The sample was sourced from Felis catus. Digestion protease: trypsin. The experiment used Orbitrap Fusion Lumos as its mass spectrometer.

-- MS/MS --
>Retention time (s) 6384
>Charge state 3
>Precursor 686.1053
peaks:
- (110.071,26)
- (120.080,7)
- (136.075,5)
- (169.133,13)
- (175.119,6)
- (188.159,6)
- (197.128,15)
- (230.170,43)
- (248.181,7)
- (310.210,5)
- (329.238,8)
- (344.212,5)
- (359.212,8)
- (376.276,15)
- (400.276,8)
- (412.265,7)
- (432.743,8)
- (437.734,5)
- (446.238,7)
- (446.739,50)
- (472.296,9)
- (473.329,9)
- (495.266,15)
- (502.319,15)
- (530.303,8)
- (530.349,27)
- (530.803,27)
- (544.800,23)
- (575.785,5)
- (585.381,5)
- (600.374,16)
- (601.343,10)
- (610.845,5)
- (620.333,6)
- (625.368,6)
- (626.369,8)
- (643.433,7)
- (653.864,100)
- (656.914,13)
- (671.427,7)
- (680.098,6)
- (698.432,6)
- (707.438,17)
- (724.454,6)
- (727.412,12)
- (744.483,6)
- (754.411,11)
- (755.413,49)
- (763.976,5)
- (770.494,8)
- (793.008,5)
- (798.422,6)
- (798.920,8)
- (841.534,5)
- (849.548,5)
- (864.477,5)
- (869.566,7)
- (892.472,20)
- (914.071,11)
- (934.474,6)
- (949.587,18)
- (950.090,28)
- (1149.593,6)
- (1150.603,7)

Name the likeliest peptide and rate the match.
[TMT6plex]-ELIQK[TMT6plex]ELTIGPK[TMT6plex] (99%)

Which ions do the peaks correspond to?
whole tag 230.17, b1+ 359.21, y1+ 376.28, b2+ 472.30, y2+ 473.33, y3+ 530.35, b3+ 585.38, b6++ 600.37, y4+ 643.43, b7++ 656.91, parent-H2O+++ 680.10, b8-H2O++ 698.43, b8++ 707.44, y5+ 744.48, b9++ 763.98, y10++ 793.01, y11++ 849.55

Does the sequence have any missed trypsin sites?
1, located after K5.

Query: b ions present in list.
b1, b2, b3, b6, b7, b8 and b9.

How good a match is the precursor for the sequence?
The theoretical value, m/z 686.1043, yields a relative error of +1.4 ppm.

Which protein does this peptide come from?
Protein S100 (S100A6, A0ABI7WQN5), residues 36 to 47.